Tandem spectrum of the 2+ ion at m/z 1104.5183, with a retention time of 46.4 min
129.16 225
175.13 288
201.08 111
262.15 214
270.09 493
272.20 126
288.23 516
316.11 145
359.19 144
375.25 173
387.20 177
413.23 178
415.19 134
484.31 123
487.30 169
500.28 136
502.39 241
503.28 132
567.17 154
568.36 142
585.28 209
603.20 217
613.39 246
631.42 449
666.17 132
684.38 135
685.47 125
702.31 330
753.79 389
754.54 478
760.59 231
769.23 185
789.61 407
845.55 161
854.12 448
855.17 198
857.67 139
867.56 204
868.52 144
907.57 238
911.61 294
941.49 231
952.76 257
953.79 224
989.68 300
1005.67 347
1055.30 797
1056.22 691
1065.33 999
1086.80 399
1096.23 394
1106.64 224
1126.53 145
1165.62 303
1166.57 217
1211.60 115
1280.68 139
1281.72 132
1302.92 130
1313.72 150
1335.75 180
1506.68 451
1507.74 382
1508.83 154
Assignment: SSLVDEAPEDEEFEQKISR
P(correct): 99%
Monoisotopic mass: 2207.0230 Da
Precursor mass error: -0.4 ppm
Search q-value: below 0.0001
Protein match: Pericentriolar material 1 protein (Pcm1, Q9R0L6)
Protein's organism: Mus musculus
Order not fixed by the main ion series: S1-L3, P8-E9, Q15-K16, S18-R19
Marked peaks: 288.23 b_3+, 1506.68 y_12+, 631.42 y_5+, 854.12 y_14++, 789.61 y_13++, 753.79 y_12++, 1507.74 y_12+ isotope, 702.31 b_7+, 1165.62 y_9+, 911.61 y_15++, 175.13 b_2+ or y_1+, 613.39 y_5-H2O+ or b_6-H2O+, 502.39 b_5+, 907.57 y_7+, 760.59 y_6+, 1166.57 y_9+ isotope, 262.15 y_2+, 387.20 b_4+, 375.25 y_3+, 359.19 a_4+, 1280.68 y_10+, 684.38 b_7-H2O+, 1281.72 y_10+ isotope, 484.31 b_5-H2O+

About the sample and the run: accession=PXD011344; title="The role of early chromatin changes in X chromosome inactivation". The sample material stems from Mus musculus. The sample: strain: TX1072 female embryonic stem cell line or derived clone; material: embryonic stem cell nuclear extract; extract: anti-FLAG immunoprecipitation, on-bead digest. Digest: trypsin. Instrument = Orbitrap Fusion; fragmentation = HCD. Expect fragment mass errors of up to 0.5 m/z.